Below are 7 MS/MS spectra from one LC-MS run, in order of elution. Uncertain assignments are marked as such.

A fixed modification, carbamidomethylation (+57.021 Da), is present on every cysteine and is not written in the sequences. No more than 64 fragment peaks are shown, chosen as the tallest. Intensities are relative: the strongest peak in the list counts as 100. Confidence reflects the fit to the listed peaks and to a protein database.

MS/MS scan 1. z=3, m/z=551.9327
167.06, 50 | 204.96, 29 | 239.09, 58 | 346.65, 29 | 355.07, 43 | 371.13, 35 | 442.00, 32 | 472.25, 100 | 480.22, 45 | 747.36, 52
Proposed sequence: EGGHVPASTASSTPAER
Assignment confidence: 60%
Could also be: none of these (40%)
Precursor neutral mass: 1652.776 Da
Assigned peaks:
y4 472.25
y7 +SST 747.36
b5 480.22

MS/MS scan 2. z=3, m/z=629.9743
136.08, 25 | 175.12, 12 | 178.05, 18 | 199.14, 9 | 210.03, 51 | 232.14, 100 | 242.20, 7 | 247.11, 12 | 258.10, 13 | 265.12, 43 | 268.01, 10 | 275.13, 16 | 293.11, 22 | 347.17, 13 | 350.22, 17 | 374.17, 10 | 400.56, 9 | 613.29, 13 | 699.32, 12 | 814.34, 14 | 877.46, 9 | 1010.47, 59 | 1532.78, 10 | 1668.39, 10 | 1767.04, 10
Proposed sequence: EYVVIHHPVDDTGHNR
Assignment confidence: 90%
Could also be: none
PTMs: none
Error: -0.7 ppm
Organism: Leishmania tarentolae
Precursor neutral mass: 1886.901 Da
Assigned peaks:
y1 +R 175.12
y6 699.32
y7 +D 814.34
y9 +PV 1010.47
b2 +EY 293.11
b3-H2O 374.17
a2 265.12
int. VIH 350.22
imm(Y) 136.08

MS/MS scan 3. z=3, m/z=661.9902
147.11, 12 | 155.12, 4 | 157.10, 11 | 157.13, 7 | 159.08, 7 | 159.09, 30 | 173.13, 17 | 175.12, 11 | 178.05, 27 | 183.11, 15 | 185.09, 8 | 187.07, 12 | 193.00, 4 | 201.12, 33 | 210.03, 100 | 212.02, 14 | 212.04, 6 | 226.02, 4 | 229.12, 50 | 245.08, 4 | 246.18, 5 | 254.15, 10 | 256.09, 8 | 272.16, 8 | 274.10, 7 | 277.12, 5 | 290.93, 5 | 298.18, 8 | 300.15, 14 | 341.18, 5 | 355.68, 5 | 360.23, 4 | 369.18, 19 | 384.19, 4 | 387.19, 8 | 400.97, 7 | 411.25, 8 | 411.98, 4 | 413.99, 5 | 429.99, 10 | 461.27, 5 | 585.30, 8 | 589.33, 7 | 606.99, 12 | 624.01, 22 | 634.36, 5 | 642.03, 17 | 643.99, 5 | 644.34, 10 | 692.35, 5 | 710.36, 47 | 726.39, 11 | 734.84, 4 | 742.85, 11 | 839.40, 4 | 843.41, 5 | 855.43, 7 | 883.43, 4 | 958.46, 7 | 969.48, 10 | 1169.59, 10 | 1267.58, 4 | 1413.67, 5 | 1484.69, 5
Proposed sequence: LDASIADESLNEHQTNVK
Assignment confidence: 99%
Could also be: none
PTMs: none
Error: -2.9 ppm
Organism: Leishmania tarentolae
Precursor neutral mass: 1982.949 Da
Assigned peaks:
y1 +K 147.11
y2 +V 246.18
y3 +N 360.23
y4 +T 461.27
y5 +Q 589.33
y6 +H 726.39
y7 +E 855.43
y8 +N 969.48
y10 +SL 1169.59
y10(2+) 585.30
y12 +DE 1413.67
y13 +A 1484.69
y13(2+) 742.85
b2 +LD 229.12
b3 +A 300.15
b4 +S 387.19
b4-H2O 369.18
a2 201.12
a3 272.16
int. DAS-H2O 256.09
int. DAS 274.10

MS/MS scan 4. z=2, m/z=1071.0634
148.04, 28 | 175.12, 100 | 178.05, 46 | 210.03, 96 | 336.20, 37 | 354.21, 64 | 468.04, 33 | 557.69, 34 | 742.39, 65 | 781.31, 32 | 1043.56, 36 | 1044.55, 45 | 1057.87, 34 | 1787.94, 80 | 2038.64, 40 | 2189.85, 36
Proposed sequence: KPQPSASTSTLSLTPGGVAADR
Assignment confidence: 60%
Could also be: none of these (40%)
Precursor neutral mass: 2140.112 Da
Assigned peaks:
y1 +R 175.12
y8 742.39
y11 +SLT 1043.56
y19 1787.94
b3 +KPQ 354.21
b3-H2O 336.20

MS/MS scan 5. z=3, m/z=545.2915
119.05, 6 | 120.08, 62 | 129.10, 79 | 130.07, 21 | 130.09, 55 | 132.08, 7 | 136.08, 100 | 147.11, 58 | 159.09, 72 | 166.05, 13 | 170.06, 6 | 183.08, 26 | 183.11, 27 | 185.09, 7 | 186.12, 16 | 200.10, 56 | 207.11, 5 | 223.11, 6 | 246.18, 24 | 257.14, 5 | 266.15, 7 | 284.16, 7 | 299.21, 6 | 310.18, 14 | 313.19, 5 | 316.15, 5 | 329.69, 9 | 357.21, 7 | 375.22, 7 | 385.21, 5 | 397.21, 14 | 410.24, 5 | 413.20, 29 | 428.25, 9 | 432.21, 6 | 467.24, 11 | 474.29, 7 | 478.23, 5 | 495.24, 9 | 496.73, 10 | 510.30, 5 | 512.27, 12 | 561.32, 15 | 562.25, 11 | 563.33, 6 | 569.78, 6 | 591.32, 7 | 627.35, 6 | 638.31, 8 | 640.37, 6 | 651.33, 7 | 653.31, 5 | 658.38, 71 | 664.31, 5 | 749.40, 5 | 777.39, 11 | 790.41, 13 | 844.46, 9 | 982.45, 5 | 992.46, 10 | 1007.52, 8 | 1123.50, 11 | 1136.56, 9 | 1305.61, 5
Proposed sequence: AQLGKEYWPSVEVK
Assignment confidence: 99%
Could also be: none
PTMs: none
Error: +0.9 ppm
Organism: Leishmania tarentolae
Precursor neutral mass: 1632.853 Da
Assigned peaks:
y1 +K 147.11
y2 +V 246.18
y3 +E 375.22
y4 +V 474.29
y5 +S 561.32
y6 +P 658.38
y6(2+) 329.69
y7 +W 844.46
y8 +Y 1007.52
y9 +E 1136.56
b2 +AQ 200.10
b3 +L 313.19
b6 +GKE 627.35
b7 +Y 790.41
y1-H2O 129.10
y1-NH3 130.09
y3-H2O 357.21
y6-H2O 640.37
b2-NH3 183.08
int. PS 185.09
int. GK 186.12
int. PSV-H2O 266.15
int. PSV 284.16
int. LGK 299.21
int. SVE 316.15
int. PSVE 413.20
int. LGKE 428.25
int. GKEY 478.23
int. PSVEV 512.27
imm(Y) 136.08
imm(W) 159.09

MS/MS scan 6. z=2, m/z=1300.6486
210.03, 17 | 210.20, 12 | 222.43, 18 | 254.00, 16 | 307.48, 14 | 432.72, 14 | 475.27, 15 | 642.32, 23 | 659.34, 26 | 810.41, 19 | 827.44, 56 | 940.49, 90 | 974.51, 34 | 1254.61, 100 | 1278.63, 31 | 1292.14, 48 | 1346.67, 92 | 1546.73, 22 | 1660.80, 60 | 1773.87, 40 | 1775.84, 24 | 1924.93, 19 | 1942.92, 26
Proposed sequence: GLHTFIRDNAEPTSSFPAPSAATGR
Assignment confidence: 90%
Could also be: none
PTMs: none
Error: +1.8 ppm
Organism: Leishmania tarentolae
Precursor neutral mass: 2599.283 Da
Assigned peaks:
y5 475.27
y7 +PS 659.34
y9 +PA 827.44
y10 +F 974.51
y14 1346.67
y16 +AE 1546.73
y17 +N 1660.80
y18 +D 1775.84
b8 940.49
b11 +NAE 1254.61
b16 1773.87
y7-NH3 642.32
y9-NH3 810.41
b18-NH3 1924.93
precursor-NH3(2+) 1292.14

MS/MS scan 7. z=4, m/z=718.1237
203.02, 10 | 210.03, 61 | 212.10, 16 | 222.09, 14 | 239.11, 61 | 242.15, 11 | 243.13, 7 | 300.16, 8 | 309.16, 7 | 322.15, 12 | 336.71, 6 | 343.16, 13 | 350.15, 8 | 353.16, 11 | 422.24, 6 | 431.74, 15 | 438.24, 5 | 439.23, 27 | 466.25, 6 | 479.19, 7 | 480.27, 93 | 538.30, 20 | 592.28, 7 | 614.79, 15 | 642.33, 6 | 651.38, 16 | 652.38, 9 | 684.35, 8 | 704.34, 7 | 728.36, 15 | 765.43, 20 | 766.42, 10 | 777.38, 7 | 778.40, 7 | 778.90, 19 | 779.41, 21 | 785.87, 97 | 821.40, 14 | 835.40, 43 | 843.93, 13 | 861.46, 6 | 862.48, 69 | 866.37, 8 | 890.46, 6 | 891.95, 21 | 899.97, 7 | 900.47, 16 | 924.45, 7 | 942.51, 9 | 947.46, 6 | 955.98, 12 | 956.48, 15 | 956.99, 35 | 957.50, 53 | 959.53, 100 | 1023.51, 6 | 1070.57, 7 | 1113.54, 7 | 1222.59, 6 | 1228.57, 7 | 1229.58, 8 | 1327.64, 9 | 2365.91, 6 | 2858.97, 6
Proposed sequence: YWEILRDHDVQDVLQPPNLVTYR
Assignment confidence: 99%
Could also be: none
PTMs: none
Error: +3.4 ppm
Organism: Leishmania tarentolae
Precursor neutral mass: 2868.466 Da
Assigned peaks:
y3 +TYR 439.23
y4 +V 538.30
y5 +L 651.38
y6 +N 765.43
y7 +P 862.48
y7(2+) 431.74
y8 +P 959.53
y8(2+) 480.27
b2 +YW 350.15
b3 +E 479.19
b4 +I 592.28
b6 +LR 861.46
b8 +DH 1113.54
b9 +D 1228.57
b9(2+) 614.79
b10 +V 1327.64
b11(2+) +Q 728.36
b12(2+) +D 785.87
b13(2+) +V 835.40
b14(2+) +L 891.95
b15(2+) +Q 955.98
y8-NH3 942.51
y9-NH3 1070.57
b15-NH3(2+) 947.46
a2 322.15
int. PN 212.10
int. LQ 242.15
int. EI 243.13
int. PPN 309.16
int. DVQ 343.16
int. PPNL 422.24
b15(2+)+i 956.48
b15(2+)+2i 956.99
b15(2+)+3i 957.50
b9+i 1229.58

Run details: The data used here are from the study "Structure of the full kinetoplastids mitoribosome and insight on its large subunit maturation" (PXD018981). The study's record names Leishmania tarentolae and Trypanosoma cruzi cruzi. The proteins had been digested by trypsin. Setup: Q Exactive, HCD.